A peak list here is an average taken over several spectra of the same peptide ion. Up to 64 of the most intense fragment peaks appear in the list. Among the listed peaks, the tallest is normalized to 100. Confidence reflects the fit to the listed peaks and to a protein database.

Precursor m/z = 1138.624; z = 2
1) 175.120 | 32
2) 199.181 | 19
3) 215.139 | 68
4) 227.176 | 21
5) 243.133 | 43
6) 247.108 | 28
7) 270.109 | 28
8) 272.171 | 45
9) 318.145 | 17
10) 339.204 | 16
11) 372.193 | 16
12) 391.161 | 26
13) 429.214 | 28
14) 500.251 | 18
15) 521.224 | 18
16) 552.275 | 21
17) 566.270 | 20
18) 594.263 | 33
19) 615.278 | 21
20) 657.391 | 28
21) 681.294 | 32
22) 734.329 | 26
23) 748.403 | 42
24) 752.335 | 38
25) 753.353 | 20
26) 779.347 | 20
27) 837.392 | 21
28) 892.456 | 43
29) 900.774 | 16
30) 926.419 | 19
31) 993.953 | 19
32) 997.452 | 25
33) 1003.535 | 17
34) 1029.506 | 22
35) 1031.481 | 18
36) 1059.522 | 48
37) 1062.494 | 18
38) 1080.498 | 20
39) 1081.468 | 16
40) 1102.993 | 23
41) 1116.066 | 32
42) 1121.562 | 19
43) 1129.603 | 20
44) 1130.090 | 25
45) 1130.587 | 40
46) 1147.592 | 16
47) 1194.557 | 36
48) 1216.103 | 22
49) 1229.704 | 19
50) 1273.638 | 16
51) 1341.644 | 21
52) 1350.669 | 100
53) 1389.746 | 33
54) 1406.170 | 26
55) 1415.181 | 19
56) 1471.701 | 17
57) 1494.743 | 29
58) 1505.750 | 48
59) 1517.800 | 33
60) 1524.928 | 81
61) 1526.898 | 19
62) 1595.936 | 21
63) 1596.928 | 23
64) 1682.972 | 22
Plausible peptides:
  DLNNHSAPVVLLGGYIVLEPR | 90%
Calculated monoisotopic mass: 2275.2325 Da | Bond coverage: 7 of 20 | Protein: Deoxyribose operon repressor (deoR, P0ACK5)
What each peak is: y1 at 175.120, y2 at 272.171, a5 at 566.270, b5 at 594.263, b6 at 681.294, b7-H2O at 734.329, b7 at 752.335, y9 at 1003.535, b10-H2O at 1029.506, p-H2O++ at 1129.603, p-NH3++ at 1130.090, p-NH3++ iso1 at 1130.587, y11 at 1229.704, y14 at 1524.928, y15 at 1595.936, y15 iso1 at 1596.928, y16 at 1682.972

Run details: Species of origin: Escherichia coli. Fragmentation was carried out by HCD.